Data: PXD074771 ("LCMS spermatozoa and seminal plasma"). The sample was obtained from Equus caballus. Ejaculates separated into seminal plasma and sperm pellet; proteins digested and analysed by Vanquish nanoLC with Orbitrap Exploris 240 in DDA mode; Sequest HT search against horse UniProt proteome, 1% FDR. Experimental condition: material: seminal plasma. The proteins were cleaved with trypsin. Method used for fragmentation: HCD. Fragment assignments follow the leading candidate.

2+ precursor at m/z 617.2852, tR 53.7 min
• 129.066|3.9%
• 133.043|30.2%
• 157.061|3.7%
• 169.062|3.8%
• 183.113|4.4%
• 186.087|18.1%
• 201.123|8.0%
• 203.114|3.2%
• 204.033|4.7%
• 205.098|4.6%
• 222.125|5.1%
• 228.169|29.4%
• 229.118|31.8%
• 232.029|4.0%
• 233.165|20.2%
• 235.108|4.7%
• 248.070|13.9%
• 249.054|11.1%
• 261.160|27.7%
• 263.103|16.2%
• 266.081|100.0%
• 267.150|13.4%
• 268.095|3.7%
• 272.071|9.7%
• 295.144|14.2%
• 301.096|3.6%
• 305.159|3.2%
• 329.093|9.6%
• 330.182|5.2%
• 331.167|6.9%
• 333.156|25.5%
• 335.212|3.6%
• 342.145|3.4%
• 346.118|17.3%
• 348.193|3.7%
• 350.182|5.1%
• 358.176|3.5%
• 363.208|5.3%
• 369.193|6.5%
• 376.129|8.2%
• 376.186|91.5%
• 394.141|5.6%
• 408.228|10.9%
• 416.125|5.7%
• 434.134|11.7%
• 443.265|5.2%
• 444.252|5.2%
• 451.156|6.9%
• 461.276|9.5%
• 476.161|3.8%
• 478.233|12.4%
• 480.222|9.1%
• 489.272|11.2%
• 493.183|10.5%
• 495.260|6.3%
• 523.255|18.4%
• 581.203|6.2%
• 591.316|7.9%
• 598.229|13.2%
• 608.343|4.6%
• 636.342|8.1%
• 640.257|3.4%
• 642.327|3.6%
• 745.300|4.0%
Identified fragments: C(cam) immonium (133.043), internal GQ (186.087), a(2) (201.123), internal FG (205.098), b(2) (229.118), internal FL-CO (233.165), internal DF-CO (235.108), y(2)-H2O (248.070), internal FL (261.160), internal DF (263.103), y(2) (266.081), internal FF-CO (267.150), internal FF (295.144), internal FGQ (333.156), internal GQC(+57.02) (346.118), a(3) (348.193), b(3)-H2O (358.176), y(3)-H2O (376.129), b(3) (376.186), y(3) (394.141), internal FLF (408.228), y(4)-NH3 (434.134), y(4) (451.156), a(4) (461.276), internal FFGQ (480.222), b(4) (489.272), internal FGQC(+57.02) (493.183), internal DFLF (523.255), y(5)-NH3 (581.203), y(5) (598.229), a(5) (608.343), b(5) (636.342), y(6) (745.300)
Call: LDFLFFGQC(+57.02)S (prob. 0.99)
Modifications: carbamidomethylation on C9
Molecular formula: C58H80N12O16S
Calculated monoisotopic mass: 1232.5536 Da
Precursor mass error: +1.8 ppm
Share of listed intensity explained: 75%
Bond coverage: 7 of 9
Organism: Equus caballus
Precursor neutral mass: 1232.556 Da
Order not shown by the fragments: L1-D2, C9-S10